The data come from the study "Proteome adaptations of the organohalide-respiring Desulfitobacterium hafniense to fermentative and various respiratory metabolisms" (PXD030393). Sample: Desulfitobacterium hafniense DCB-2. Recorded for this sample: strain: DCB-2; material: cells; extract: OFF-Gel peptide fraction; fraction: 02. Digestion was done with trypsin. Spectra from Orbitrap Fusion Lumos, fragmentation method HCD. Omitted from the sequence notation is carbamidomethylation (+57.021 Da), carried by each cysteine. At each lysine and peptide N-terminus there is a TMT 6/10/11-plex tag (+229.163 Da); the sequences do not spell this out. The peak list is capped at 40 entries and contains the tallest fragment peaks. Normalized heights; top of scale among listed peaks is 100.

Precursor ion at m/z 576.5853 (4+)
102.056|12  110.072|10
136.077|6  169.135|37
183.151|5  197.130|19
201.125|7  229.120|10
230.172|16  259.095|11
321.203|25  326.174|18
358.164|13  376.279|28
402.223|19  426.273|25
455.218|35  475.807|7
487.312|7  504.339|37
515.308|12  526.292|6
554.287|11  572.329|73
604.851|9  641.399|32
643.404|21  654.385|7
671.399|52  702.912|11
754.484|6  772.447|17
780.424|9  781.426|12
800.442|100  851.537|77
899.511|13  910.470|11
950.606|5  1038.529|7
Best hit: GDLGVEVPVEEVPIHQK - 0.99
Modified residues: only the fixed ones
Chemical formula: C98[13C]8H173N23[15N]2O31
Calculated mass: 2302.2938 Da
Protein: Pyruvate kinase (Dhaf_2755, B8FWG8)
Position in protein: 243-259
Protein's organism: Desulfitobacterium hafniense
Precursor neutral mass: 2302.312 Da
Annotation: imm(E) (102.056), imm(H) (110.072), internal-VP-CO (169.135), internal-VP (197.130), internal-DL-CO (201.125), internal-DL (229.120), cleaved tag (230.172), internal-EE (259.095), y3 2+ (321.203), internal-EVP (326.174), internal-VEE (358.164), y1 (376.279), b2 (402.223), y5 2+ (426.273), internal-PVEE (455.218), y6 2+ (475.807), a3 (487.312), y2 (504.339), b3 (515.308), internal-PVEEV (554.287), b4 (572.329), y8 2+ (604.851), y3 (641.399), a5 (643.404), y9 2+ (654.385), b5 (671.399), y10 2+ (702.912), y4 (754.484), a6 (772.447), b6 (800.442), y5 (851.537), b7 (899.511), y6 (950.606)